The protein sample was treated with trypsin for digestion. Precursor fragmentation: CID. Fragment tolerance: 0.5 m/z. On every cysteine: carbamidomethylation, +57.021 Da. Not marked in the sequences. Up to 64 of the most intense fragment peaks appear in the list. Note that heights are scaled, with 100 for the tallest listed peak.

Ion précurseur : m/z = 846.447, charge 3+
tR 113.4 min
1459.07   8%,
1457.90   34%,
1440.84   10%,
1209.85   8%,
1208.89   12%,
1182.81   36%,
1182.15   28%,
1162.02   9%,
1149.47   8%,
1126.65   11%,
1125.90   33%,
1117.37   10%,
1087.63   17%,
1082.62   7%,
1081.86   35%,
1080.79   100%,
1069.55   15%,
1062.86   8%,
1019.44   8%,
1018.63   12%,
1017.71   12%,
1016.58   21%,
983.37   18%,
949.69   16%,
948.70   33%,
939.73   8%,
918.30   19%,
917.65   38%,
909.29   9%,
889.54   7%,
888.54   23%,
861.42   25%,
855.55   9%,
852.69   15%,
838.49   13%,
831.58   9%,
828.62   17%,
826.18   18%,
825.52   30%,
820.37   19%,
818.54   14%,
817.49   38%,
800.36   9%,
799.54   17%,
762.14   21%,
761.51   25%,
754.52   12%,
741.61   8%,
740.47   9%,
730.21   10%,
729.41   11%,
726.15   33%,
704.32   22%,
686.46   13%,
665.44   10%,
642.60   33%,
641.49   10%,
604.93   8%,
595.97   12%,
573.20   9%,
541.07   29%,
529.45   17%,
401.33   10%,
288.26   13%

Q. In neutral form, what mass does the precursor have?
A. Multiplying (m/z − 1.00728) by 3 gives a neutral mass of 2536.319 Da.

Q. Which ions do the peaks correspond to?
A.
ion	m/z
y2	288.26
y3	401.33
y4	529.45
y5	642.60
y6	741.61
y7	855.55
y9	1080.79
y9^2	541.07
y10	1208.89
y10^2	604.93
y12^2	726.15
y13^2	761.51
y14^2	825.52
y15^2	861.42
y16^2	917.65
y17^2	983.37
y21^2	1162.02
b7	704.32
b8	817.49
b9	888.54
b10	1016.58
b11	1087.63
b13^2	665.44
b14	1457.90
b14^2	729.41
b18^2	948.70
b21^2	1125.90
b22^2	1182.15
y9-H2O	1062.86
b7-H2O	686.46
b8-H2O	799.54
b18-H2O^2	939.73
b8-H2O isotope	800.36
b8 isotope	818.54
b9 isotope	889.54
b10 isotope	1017.71
y9 isotope	1081.86
y10 isotope	1209.85
b14 isotope	1459.07

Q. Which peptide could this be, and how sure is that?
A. SQASQAMLAQANQQPQNVLQLLR
Certainty: confident, 99%
Runners-up: none found

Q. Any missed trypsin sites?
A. Missed cleavages: none.

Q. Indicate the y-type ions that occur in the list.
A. y2, y3, y4, y5, y6, y7, y9, y10, y12, y13, y14, y15, y16, y17 and y21.

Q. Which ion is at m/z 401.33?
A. m/z 401.33 is labelled y3, which refers to the last 3 residues (LLR), charge 1+.

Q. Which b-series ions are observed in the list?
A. b7, b8, b9, b10, b11, b13, b14, b18, b21 and b22.